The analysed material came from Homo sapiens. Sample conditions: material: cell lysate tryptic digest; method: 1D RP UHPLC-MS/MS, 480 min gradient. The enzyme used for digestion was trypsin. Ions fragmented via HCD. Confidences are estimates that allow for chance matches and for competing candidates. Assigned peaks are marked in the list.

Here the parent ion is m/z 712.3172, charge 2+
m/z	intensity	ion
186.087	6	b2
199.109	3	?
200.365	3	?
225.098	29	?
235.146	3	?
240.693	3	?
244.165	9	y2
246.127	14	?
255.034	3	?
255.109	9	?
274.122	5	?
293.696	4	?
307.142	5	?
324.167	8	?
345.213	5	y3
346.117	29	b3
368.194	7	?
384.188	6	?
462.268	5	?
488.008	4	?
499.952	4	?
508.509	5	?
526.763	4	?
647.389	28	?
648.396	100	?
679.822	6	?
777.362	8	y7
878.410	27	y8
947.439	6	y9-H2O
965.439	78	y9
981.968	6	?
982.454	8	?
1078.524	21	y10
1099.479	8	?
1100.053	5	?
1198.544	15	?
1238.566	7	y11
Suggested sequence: ANC(+57.02)LSTESTDTPK
Confidence: confident, 99%
Modifications: carbamidomethylation on C3 | Calculated monoisotopic mass: 1422.6297 Da | Mass error: -6.9 ppm | Matched intensity: 39% | Bonds covered: 7 of 12 | Observed mass: 1422.620 Da | Stretches of unproven order: A1-N2, E7-D10, P12-K13